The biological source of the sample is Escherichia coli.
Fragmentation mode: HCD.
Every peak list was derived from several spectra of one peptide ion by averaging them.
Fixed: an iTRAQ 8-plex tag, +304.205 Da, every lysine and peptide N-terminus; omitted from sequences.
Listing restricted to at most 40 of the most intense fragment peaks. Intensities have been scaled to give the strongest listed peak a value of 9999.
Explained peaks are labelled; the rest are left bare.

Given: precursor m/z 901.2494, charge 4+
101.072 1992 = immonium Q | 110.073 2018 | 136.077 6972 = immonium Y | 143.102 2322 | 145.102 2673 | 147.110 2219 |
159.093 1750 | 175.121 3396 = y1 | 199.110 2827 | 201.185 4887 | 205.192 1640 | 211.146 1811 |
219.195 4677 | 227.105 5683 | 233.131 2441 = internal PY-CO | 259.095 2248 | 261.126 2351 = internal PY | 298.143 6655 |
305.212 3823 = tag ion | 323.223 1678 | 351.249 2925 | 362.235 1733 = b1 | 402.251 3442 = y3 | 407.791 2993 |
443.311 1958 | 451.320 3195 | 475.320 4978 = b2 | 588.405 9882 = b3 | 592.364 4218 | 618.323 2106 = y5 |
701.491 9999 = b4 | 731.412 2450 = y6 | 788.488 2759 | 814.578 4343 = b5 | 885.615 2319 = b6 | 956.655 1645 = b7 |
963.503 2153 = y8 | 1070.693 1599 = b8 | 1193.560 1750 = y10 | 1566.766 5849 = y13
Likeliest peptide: GLILIAANYEQLKPYIDDTMLTDVQR - 0.99
Calculated monoisotopic mass: 3600.9687 Da
Bonds covered: 15 of 25
Source protein: Threonylcarbamoyl-AMP synthase (tsaC, P45748)
Residues: 57-82
Taxon: Escherichia coli
Stretches of unproven order: Y9-K13, P14-I16, T19-M20, T22-D23, V24-Q25